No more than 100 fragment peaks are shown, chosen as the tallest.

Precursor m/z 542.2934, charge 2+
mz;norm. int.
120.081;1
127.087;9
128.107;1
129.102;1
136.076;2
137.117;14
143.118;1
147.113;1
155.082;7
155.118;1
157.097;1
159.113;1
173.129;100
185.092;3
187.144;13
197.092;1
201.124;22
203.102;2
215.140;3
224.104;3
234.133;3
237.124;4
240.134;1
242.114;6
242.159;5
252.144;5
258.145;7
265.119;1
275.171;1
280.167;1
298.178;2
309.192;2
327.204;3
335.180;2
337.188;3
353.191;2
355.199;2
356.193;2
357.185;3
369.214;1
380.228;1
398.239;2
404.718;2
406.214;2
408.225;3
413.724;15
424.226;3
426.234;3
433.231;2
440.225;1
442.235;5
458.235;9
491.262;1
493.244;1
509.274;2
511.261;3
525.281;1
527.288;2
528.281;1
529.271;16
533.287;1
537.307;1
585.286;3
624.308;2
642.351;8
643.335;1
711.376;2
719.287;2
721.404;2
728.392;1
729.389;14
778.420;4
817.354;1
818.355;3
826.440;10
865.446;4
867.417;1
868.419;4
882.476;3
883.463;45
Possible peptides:
1. SLGPSLATDK(+8)S, 99%
Mods: a heavy SILAC label on K10
Elemental formula: C39[13C]6H78N10[15N]2O18
Mass error: +2.2 ppm
Explained intensity: 77%
Bond coverage: 8 of 10
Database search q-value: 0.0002
Protein: Thioredoxin-related transmembrane protein 1 (TMX1, Q9H3N1)
Organism: Homo sapiens
Peak labels:
242.16 y2
357.19 y3
458.24 y4
529.27 y5
642.35 y6
729.39 y7
826.44 y8
413.72 y8(2+)
883.46 y9
201.12 b2
258.15 b3
355.20 b4
442.24 b5
440.23 y4-H2O
511.26 y5-H2O
711.38 y7-H2O
356.19 y7-H2O(2+)
404.72 y8-H2O(2+)
865.45 y9-H2O
433.23 y9-H2O(2+)
240.13 b3-H2O
337.19 b4-H2O
537.31 b6-H2O
173.13 a2
327.20 a4
533.29 p-H2O(2+)
127.09 internal-GP-CO
155.08 internal-GP
157.10 internal-PS-CO
185.09 internal-PS
224.10 internal-GPS-H2O
242.11 internal-GPS
252.14 internal-DK(+8)
280.17 internal-PSL-H2O
298.18 internal-PSL
335.18 internal-TDK(+8)-H2O
353.19 internal-TDK(+8)
369.21 internal-PSLA
424.23 internal-ATDK(+8)
585.29 internal-PSLATD

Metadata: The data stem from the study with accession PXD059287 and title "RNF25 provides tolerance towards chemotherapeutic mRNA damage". The sample was sourced from Homo sapiens. The digesting enzyme was trypsin. Acquisition: HCD on Q Exactive Plus.